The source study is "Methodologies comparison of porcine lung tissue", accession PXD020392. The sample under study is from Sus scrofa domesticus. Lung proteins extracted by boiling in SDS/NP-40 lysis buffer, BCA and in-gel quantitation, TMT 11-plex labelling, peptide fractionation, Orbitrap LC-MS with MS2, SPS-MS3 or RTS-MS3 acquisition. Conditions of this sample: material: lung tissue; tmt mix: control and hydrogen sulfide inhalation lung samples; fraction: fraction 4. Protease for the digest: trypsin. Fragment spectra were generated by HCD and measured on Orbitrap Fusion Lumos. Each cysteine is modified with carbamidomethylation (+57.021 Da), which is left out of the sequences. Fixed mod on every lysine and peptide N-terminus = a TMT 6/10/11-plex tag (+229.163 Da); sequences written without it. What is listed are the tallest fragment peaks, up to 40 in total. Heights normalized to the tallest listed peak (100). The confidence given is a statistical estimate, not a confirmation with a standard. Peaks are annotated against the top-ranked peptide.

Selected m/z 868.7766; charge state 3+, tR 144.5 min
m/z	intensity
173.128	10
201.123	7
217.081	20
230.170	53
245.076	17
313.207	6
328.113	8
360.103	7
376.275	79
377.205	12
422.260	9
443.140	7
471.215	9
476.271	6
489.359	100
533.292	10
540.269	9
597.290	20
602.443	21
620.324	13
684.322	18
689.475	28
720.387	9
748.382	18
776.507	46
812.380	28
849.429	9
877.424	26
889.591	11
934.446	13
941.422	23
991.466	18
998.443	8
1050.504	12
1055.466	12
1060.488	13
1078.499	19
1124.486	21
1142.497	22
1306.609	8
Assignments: 376.28 (y1 +K); 489.36 (y2 +L); 602.44 (y3 +I); 689.48 (y4 +S); 776.51 (y5 +S); 889.59 (y6 +L); 377.21 (b1 +M(+15.99)); 540.27 (b2 +Y); 597.29 (b3 +G); 684.32 (b4 +S); 812.38 (b5 +Q); 941.42 (b6 +E); 998.44 (b7 +G); 1055.47 (b8 +G); 1142.50 (b9 +S); 476.27 (b2-CH4SO); 533.29 (b3-CH4SO); 620.32 (b4-CH4SO); 748.38 (b5-CH4SO); 877.42 (b6-CH4SO); 934.45 (b7-CH4SO); 991.47 (b8-CH4SO); 1078.50 (b9-CH4SO); 1124.49 (b9-H2O); 1306.61 (b11-CH4SO); 173.13 (int(SI-CO)); 201.12 (int(SI)); 217.08 (int(DT)); 245.08 (int(DE)); 360.10 (int(DED)); 230.17 (whole tag)
Matches: {"M(+15.99)YGSQEGGSIDEDTLSSILK": "almost certain"}
PTMs: oxidation on M1 | Formula: C105[13C]8H184N24[15N]2O41S | Theoretical neutral mass: 2603.3042 Da | Mass error: +1.4 ppm | Matched intensity: 89%